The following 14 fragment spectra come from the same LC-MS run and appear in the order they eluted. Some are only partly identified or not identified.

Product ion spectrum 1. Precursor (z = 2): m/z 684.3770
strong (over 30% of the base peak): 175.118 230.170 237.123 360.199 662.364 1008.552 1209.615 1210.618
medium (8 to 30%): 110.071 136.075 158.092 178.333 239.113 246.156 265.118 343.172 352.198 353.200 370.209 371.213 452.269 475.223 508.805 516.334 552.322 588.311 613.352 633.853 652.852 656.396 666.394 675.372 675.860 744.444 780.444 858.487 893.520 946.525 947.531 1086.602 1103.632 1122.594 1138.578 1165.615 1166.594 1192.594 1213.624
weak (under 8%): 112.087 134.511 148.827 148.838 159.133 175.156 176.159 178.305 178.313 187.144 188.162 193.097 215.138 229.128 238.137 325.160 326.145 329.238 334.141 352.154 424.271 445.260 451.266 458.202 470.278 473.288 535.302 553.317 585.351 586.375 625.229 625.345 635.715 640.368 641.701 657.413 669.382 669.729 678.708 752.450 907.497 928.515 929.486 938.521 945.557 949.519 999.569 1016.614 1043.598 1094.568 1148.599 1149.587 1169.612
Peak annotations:
- 175.118: y1
- 246.156: y2
- 360.199: y3
- 475.223: y4
- 588.311: y5
- 945.557: y6
- 473.288: y6^2
- 1016.614: y7
- 508.805: y7^2
- 1103.632: y8
- 552.322: y8^2
- 633.853: y9^2
- 265.118: b2
- 352.154: b3
- 780.444: b5
- 893.520: b6
- 1008.552: b7
- 1122.594: b8
- 158.092: y1-NH3
- 229.128: y2-NH3
- 343.172: y3-NH3
- 458.202: y4-NH3
- 999.569: y7-NH3
- 1086.602: y8-NH3
- 625.345: y9-NH3^2
- 334.141: b3-H2O
- 237.123: a2
- 752.450: a5
- 675.372: precursor-H2O^2
- 675.860: precursor-NH3^2
- 516.334: int SAK(tmt)
- 586.375: int K(tmt)LD
- 657.413: int AK(tmt)LD
- 112.087: imm. R-NH3
- 136.075: imm. Y
- 230.170: whole tag
Suggested sequence: TYSAK(tmt)LDNAR (99%)
Species: Homo sapiens
Measured neutral mass: 1366.739 Da

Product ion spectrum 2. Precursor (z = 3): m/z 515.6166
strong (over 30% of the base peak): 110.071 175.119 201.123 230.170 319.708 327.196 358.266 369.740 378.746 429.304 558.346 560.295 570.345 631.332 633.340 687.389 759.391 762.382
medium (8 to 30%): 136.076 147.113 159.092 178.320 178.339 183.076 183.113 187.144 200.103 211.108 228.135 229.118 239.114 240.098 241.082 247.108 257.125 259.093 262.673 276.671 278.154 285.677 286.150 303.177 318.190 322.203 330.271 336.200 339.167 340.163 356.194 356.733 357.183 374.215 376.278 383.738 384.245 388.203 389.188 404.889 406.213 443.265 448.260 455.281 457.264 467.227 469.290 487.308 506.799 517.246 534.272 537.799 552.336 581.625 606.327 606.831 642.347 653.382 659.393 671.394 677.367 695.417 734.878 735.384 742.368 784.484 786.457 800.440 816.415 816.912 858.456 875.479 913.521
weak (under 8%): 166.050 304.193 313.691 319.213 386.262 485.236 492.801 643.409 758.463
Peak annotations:
- 175.119: y1
- 303.177: y2
- 374.215: y3
- 560.295: y4
- 631.332: y5
- 759.391: y6
- 858.456: y7
- 429.304: b2
- 558.346: b3
- 687.389: b4
- 786.457: b5
- 286.150: y2-NH3
- 742.368: y6-NH3
- 330.271: a1
- 659.393: a4
- 758.463: a5
- 159.092: imm. W
- 230.170: whole tag
Suggested sequence: K(tmt)AEEVQAWAQR (99%)
Species: Homo sapiens
Measured neutral mass: 1543.828 Da

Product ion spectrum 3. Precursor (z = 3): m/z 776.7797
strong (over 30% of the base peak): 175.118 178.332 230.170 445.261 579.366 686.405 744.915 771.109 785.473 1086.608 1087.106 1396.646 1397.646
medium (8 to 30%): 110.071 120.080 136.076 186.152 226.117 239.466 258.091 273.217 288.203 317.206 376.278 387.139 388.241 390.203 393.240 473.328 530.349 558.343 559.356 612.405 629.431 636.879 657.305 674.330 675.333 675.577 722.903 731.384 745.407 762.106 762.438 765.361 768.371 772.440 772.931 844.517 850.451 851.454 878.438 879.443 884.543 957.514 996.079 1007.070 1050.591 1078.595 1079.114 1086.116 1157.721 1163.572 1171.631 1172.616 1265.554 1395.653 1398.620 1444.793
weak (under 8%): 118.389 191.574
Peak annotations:
- 175.118: y1
- 629.431: y3
- 844.517: y5
- 1157.721: y8
- 579.366: y8^2
- 636.879: y9^2
- 1444.793: y11
- 722.903: y11^2
- 772.440: y12^2
- 317.206: b1
- 388.241: b2
- 445.261: b3
- 558.343: b4
- 686.405: b5
- 785.473: b6
- 884.543: b7
- 1171.631: b10
- 612.405: y3-NH3
- 530.349: a4
- 771.109: precursor-NH3^3
- 230.170: whole tag
Suggested sequence: (tmt)-SAGIQVVGDDLTVTNPK(tmt)R (99%)
Species: Homo sapiens
Measured neutral mass: 2327.317 Da

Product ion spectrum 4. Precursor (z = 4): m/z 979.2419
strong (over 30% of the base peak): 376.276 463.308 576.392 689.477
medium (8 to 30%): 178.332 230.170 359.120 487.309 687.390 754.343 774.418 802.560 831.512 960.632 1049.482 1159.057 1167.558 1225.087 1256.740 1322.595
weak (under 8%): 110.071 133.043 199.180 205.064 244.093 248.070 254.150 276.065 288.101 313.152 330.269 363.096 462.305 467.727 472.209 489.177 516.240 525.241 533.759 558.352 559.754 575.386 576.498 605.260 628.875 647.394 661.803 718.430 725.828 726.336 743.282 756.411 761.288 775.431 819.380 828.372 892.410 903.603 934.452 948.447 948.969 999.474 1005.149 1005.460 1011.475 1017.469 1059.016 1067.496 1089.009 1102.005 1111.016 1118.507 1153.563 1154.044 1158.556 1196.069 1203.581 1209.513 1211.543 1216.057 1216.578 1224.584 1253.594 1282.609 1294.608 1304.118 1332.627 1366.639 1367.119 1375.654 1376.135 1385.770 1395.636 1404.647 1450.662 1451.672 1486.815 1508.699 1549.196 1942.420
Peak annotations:
- 376.276: y1
- 463.308: y2
- 576.392: y3
- 689.477: y4
- 802.560: y5
- 903.603: y6
- 960.632: y7
- 487.309: b2
- 558.352: b3
- 687.390: b4
- 774.418: b5
- 934.452: b6
- 467.727: b6^2
- 1049.482: b7
- 525.241: b7^2
- 1209.513: b8
- 605.260: b8^2
- 1322.595: b9
- 661.803: b9^2
- 1450.662: b10
- 725.828: b10^2
- 754.343: b11^2
- 948.447: b14^2
- 1067.496: b16^2
- 1111.016: b17^2
- 1167.558: b18^2
- 1196.069: b19^2
- 1224.584: b20^2
- 1375.654: b24^2
- 756.411: b5-H2O
- 516.240: b7-H2O^2
- 1102.005: b17-H2O^2
- 1158.556: b18-H2O^2
- 1159.057: b18-NH3^2
- 1216.057: b20-NH3^2
- 1294.608: b22-H2O^2
- 1366.639: b24-H2O^2
- 1367.119: b24-NH3^2
- 1395.636: b25-NH3^2
- 330.269: a1
- 205.064: int GM(ox)
- 248.070: int SC(cam)
- 276.065: int C(cam)D
- 363.096: int SC(cam)D
- 110.071: imm. H
- 133.043: imm. C(cam)
- 230.170: whole tag
- 726.336: b10^2 isotope
- 1225.087: b20^2 isotope
- 1451.672: b10 isotope
Suggested sequence: K(tmt)EAESC(cam)DC(cam)LQGFQLTHSLGGGTGSGM(ox)GTLLISK(tmt) (65%); else K(tmt)EAESC(cam)DC(cam)LQGFQLTHSLGGGTGSGM(ox)GTLLLSK(tmt) (30%)
Measured neutral mass: 3912.938 Da

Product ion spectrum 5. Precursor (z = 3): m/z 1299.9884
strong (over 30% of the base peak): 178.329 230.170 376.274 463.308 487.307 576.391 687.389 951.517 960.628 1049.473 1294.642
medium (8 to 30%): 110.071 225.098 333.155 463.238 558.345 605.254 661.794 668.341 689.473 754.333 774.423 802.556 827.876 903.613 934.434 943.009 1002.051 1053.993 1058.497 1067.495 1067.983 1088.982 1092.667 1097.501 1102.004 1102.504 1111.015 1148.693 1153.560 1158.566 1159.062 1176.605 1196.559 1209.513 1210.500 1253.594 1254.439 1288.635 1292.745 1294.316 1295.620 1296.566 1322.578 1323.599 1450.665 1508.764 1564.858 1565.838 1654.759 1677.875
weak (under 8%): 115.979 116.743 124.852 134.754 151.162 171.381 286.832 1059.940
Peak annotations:
- 376.274: y1
- 463.308: y2
- 576.391: y3
- 689.473: y4
- 802.556: y5
- 903.613: y6
- 960.628: y7
- 1148.693: y9
- 1292.745: y11
- 1564.858: y15
- 951.517: y18^2
- 1002.051: y19^2
- 487.307: b2
- 558.345: b3
- 687.389: b4
- 774.423: b5
- 934.434: b6
- 1049.473: b7
- 1209.513: b8
- 605.254: b8^2
- 1322.578: b9
- 661.794: b9^2
- 1450.665: b10
- 754.333: b11^2
- 1654.759: b12
- 827.876: b12^2
- 1067.495: b16^2
- 1111.015: b17^2
- 943.009: y18-NH3^2
- 1058.497: b16-H2O^2
- 1102.004: b17-H2O^2
- 1102.504: b17-NH3^2
- 1158.566: b18-H2O^2
- 1159.062: b18-NH3^2
- 1323.599: b23-NH3^2
- 1294.316: precursor-NH3^3
- 225.098: int HS
- 333.155: int QGF
- 110.071: imm. H
- 230.170: whole tag
- 1294.642: precursor-NH3^3 isotope
Suggested sequence: K(tmt)EAESC(cam)DC(cam)LQGFQLTHSLGGGTGSGMGTLLISK(tmt) (65%); else K(tmt)EAESC(cam)DC(cam)LQGFQLTHSLGGGTGSGMGTLLLSK(tmt) (30%)
Measured neutral mass: 3896.943 Da

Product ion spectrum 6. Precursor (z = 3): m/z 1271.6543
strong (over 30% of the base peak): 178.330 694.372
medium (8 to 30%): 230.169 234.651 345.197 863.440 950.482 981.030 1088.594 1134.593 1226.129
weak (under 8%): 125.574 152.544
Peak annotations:
- 694.372: y4
- 345.197: b1
- 863.440: b7
- 950.482: b8
- 1134.593: b10
- 981.030: b16^2
- 230.169: whole tag
Suggested sequence: (tmt)-DAGYGGISLAVEGPSK(tmt)VDIQTEDLEDGTC(cam)K(tmt) via the M+1 peak (60%)
Measured neutral mass: 3811.941 Da (M+1 peak)

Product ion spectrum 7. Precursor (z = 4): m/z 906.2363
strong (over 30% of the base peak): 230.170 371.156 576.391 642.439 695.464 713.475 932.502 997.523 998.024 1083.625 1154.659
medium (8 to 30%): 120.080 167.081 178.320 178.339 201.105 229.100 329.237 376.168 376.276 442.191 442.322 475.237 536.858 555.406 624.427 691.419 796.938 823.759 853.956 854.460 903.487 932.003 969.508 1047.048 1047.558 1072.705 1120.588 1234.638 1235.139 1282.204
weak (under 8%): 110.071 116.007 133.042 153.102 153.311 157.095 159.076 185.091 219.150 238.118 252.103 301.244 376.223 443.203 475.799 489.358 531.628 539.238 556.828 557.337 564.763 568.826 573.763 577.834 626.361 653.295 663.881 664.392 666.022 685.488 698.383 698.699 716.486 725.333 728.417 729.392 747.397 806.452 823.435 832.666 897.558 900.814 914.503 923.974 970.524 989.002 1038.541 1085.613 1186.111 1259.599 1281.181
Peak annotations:
- 376.276: y1
- 489.358: y2
- 576.391: y3
- 691.419: y4
- 806.452: y5
- 969.508: y6
- 663.881: y7^2
- 796.938: y9^2
- 531.628: y9^3
- 853.956: y10^2
- 903.487: y11^2
- 932.003: y12^2
- 997.523: y13^2
- 1047.048: y14^2
- 698.383: y14^3
- 1120.588: y15^2
- 747.397: y15^3
- 1186.111: y16^2
- 1234.638: y17^2
- 823.435: y17^3
- 329.237: b1
- 442.322: b2
- 555.406: b3
- 642.439: b4
- 713.475: b5
- 897.558: b7
- 1083.625: b9
- 1154.659: b10
- 989.002: y13-NH3^2
- 1038.541: y14-NH3^2
- 624.427: b4-H2O
- 695.464: b5-H2O
- 301.244: a1
- 157.095: int GV
- 159.076: int SA
- 167.081: int PS-H2O
- 185.091: int PS
- 201.105: int PM-CO
- 229.100: int PM
- 371.156: int PSAD
- 376.168: int PMF
- 442.191: int PSADA
- 475.237: int PMFV
- 110.071: imm. H
- 120.080: imm. F
- 230.170: whole tag
- 854.460: y10^2 isotope
- 932.502: y12^2 isotope
- 998.024: y13^2 isotope
- 1047.558: y14^2 isotope
- 1235.139: y17^2 isotope
Suggested sequence: (tmt)-VIISAPSADAPMFVMGVNHEK(tmt)YDN(deam)SLK(tmt) (99%)
Species: Homo sapiens
Measured neutral mass: 3620.916 Da

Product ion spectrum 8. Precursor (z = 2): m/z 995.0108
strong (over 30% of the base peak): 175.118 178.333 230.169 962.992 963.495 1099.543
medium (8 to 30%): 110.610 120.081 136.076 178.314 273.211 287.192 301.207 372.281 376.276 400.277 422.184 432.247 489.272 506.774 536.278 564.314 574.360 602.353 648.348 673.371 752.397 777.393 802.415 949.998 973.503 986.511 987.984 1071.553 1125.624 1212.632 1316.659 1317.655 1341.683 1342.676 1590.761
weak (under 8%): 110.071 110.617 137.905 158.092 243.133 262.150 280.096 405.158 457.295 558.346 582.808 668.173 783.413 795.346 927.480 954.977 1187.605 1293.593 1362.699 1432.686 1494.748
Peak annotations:
- 175.118: y1
- 262.150: y2
- 422.184: y3
- 648.348: y5
- 777.393: y6
- 1187.605: y10
- 1316.659: y11
- 287.192: b1
- 400.277: b2
- 457.295: b3
- 558.346: b4
- 673.371: b5
- 802.415: b6
- 1099.543: b9
- 1212.632: b10
- 1341.683: b11
- 158.092: y1-NH3
- 405.158: y3-NH3
- 372.281: a2
- 1071.553: a9
- 986.511: precursor-NH3^2
- 230.169: whole tag
- 1317.655: y11 isotope
- 1342.676: b11 isotope
Suggested sequence: (tmt)-GLGTDED(-h2o)SLIEIIC(cam)SR (65%); else (tmt)-GLGTDEDS(-h2o)LIEIIC(cam)SR (25%)
Measured neutral mass: 1988.007 Da

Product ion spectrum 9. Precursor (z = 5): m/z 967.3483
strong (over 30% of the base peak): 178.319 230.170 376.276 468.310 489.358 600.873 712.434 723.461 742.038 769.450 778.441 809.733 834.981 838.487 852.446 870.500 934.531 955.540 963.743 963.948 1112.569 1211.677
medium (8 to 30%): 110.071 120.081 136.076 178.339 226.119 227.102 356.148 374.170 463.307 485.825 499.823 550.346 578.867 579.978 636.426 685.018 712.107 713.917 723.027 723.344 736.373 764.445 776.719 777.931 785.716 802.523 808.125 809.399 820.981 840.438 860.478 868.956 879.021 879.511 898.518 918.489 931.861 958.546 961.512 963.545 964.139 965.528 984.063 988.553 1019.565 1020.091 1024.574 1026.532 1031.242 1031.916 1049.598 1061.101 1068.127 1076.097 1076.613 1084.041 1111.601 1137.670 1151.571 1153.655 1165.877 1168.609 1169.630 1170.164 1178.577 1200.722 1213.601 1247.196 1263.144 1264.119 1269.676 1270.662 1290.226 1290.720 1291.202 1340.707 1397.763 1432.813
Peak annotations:
- 376.276: y1
- 468.310: y4^2
- 1137.670: y6
- 712.107: y13^3
- 1153.655: y15^2
- 769.450: y15^3
- 1290.226: y18^2
- 860.478: y18^3
- 931.861: y20^3
- 1432.813: y21^2
- 955.540: y21^3
- 988.553: y22^3
- 1031.242: y23^3
- 802.523: b3
- 499.823: b5^2
- 550.346: b6^2
- 1200.722: b7
- 600.873: b7^2
- 713.917: b9^2
- 778.441: b10^2
- 834.981: b11^2
- 870.500: b12^2
- 934.531: b13^2
- 984.063: b14^2
- 1170.164: b18^2
- 1061.101: b16-H2O^2
- 1340.707: b22-NH3^2
- 963.545: precursor-NH3^5
- 356.148: int PEE
- 230.170: whole tag
- 963.743: precursor-NH3^5 isotope
- 963.948: precursor-NH3^5 2nd isotope
- 1290.720: y18^2 isotope
Suggested sequence: (tmt)-QSK(tmt)PVTTPEEIAQVATISAN(deam)GDK(tmt)EIGNIISDAMK(tmt)K(tmt) via the M+2 peak (65%); else (tmt)-QSK(tmt)PVTTPEEIAQVATISANGDK(tmt)EIGN(deam)IISDAMK(tmt)K(tmt) via the M+2 peak (25%)
Species: Homo sapiens
Measured neutral mass: 4831.705 Da (M+2 peak)

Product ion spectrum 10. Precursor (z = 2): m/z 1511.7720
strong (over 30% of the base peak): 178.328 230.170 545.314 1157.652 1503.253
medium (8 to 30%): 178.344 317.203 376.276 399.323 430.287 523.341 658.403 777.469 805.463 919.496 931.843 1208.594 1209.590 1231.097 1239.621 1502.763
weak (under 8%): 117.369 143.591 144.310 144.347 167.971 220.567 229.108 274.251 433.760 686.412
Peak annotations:
- 376.276: y1
- 523.341: y2
- 1157.652: y7
- 317.203: b1
- 430.287: b2
- 545.314: b3
- 658.403: b4
- 805.463: b5
- 919.496: b6
- 1208.594: b8
- 777.469: a5
- 1502.763: precursor-NH3^2
- 230.170: whole tag
- 1209.590: b8 isotope
- 1503.253: precursor-NH3^2 isotope
Suggested sequence: (tmt)-SLDLFNC(cam)EVTNLNDYRESVFK(tmt) via the M+1 peak (98%)
Species: Homo sapiens
Measured neutral mass: 3021.529 Da (M+1 peak)

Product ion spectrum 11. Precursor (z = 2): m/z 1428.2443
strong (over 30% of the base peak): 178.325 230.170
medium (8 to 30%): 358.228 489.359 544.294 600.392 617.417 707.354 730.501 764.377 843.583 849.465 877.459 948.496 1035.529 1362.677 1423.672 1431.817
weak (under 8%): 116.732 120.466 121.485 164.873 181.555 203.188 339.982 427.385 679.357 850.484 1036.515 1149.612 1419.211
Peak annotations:
- 489.359: y2
- 617.417: y3
- 730.501: y4
- 843.583: y5
- 1431.817: y13
- 358.228: b1
- 544.294: b3
- 707.354: b4
- 764.377: b5
- 877.459: b6
- 948.496: b7
- 1035.529: b8
- 1423.672: b11
- 600.392: y3-NH3
- 679.357: a4
- 849.465: a6
- 230.170: whole tag
Suggested sequence: (tmt)-QGEYGLASIC(cam)N(deam)GGGGASAMLIQK(tmt)L via the M+1 peak (90%)
Species: Homo sapiens
Measured neutral mass: 2854.474 Da (M+1 peak)

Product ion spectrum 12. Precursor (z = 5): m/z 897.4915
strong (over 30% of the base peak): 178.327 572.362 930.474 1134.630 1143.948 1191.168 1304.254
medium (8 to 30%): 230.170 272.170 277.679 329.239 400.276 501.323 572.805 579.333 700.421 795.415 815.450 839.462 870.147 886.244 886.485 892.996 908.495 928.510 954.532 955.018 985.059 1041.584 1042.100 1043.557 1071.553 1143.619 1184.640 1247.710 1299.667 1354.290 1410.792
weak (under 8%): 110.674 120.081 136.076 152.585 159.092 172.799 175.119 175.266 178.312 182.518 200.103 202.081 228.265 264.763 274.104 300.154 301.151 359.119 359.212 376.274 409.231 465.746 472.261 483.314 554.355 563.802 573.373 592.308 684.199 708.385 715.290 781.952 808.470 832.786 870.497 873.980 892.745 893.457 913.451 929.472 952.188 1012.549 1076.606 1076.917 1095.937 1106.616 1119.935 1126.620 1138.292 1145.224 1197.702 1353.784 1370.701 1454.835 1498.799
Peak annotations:
- 175.119: y1
- 272.170: y2
- 409.231: y3
- 579.333: y5
- 708.385: y6
- 795.415: y7
- 908.495: y8
- 1071.553: y9
- 1184.640: y10
- 1299.667: y11
- 1370.701: y12
- 928.510: y14^2
- 985.059: y15^2
- 1041.584: y16^2
- 1134.630: y18^2
- 1191.168: y19^2
- 1247.710: y20^2
- 1304.254: y21^2
- 1353.784: y22^2
- 1410.792: y23^2
- 329.239: b1
- 400.276: b2
- 501.323: b3
- 572.362: b4
- 700.421: b5
- 815.450: b6
- 930.474: b7
- 1043.557: b8
- 483.314: b3-H2O
- 554.355: b4-H2O
- 913.451: b7-NH3
- 200.103: int AQ
- 202.081: int SN
- 274.104: int TGD
- 300.154: int IGE
- 301.151: int TAQ
- 359.119: int QDD
- 136.076: imm. Y
- 230.170: whole tag
- 1354.290: y22^2 isotope
Suggested sequence: (tmt)-VATAQDDITGDGTTSNVLIIGELLK(tmt)QADLYISEGLHPR via the M+1 peak (95%)
Species: Homo sapiens
Measured neutral mass: 4482.421 Da (M+1 peak)

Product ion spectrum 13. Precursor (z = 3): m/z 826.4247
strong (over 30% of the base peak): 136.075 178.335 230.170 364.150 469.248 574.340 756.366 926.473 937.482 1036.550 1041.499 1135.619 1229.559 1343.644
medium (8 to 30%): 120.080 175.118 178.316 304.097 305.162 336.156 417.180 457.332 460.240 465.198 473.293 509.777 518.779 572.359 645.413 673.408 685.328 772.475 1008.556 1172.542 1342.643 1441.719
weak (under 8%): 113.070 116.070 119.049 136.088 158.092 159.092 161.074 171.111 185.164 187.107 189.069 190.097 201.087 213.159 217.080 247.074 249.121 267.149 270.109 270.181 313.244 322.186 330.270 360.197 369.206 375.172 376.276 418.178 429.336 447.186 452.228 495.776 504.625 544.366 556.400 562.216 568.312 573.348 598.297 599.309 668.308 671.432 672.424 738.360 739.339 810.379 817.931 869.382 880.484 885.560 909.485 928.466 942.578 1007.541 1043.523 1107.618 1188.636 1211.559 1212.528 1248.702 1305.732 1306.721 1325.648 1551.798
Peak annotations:
- 175.118: y1
- 322.186: y2
- 598.297: y4
- 685.328: y5
- 756.366: y6
- 926.473: y8
- 1041.499: y9
- 1172.542: y10
- 1229.559: y11
- 1342.643: y12
- 1441.719: y13
- 928.466: y16^2
- 937.482: b6
- 1036.550: b7
- 518.779: b7^2
- 1135.619: b8
- 568.312: b8^2
- 1248.702: b9
- 1305.732: b10
- 1551.798: b12
- 158.092: y1-NH3
- 305.162: y2-NH3
- 452.228: y3-NH3
- 668.308: y5-NH3
- 738.360: y6-H2O
- 739.339: y6-NH3
- 810.379: y7-NH3
- 1211.559: y11-H2O
- 1212.528: y11-NH3
- 460.240: b6-H2O^2
- 509.777: b7-H2O^2
- 909.485: a6
- 1008.556: a7
- 1107.618: a8
- 161.074: int GM-CO
- 171.111: int IG
- 185.164: int VI-CO
- 189.069: int GM
- 213.159: int VI
- 217.080: int TD
- 247.074: int MD
- 270.181: int VIG
- 304.097: int GMD
- 364.150: int SEF
- 417.180: int IGMD
- 120.080: imm. F
- 136.075: imm. Y
- 230.170: whole tag
- 1343.644: y12 isotope
Suggested sequence: (tmt)-AGYTDK(lac)VVIGMDVAASEFFR (75%)
Measured neutral mass: 2476.252 Da

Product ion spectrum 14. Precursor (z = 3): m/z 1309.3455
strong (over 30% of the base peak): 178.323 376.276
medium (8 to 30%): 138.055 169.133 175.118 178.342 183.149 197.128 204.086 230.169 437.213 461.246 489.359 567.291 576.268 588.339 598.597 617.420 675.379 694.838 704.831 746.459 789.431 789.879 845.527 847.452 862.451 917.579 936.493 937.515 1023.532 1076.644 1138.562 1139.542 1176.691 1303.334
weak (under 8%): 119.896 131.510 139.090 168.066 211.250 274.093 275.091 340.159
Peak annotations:
- 175.118: y1
- 461.246: y4
- 576.268: y5
- 862.451: y14^2
- 588.339: b3
- 847.452: b6
- 1303.334: precursor-NH3^3
- 230.169: whole tag
Suggested sequence: (tmt)-NMITGTSQADC(cam)AVLIVAAGVGEFEAGISK(tmt)N(deam)GQTR via the M+1 peak (60%)
Measured neutral mass: 3925.015 Da (M+1 peak)

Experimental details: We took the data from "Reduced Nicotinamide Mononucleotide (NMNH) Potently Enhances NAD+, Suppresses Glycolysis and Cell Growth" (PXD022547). The biological source of the sample is Homo sapiens. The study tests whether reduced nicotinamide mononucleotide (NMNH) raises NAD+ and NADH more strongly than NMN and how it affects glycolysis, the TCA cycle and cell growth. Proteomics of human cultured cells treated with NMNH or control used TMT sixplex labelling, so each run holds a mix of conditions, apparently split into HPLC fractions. Sample details: material: cultured cells. Digestion enzyme: trypsin. Data were collected with HCD fragmentation on Orbitrap Fusion Lumos.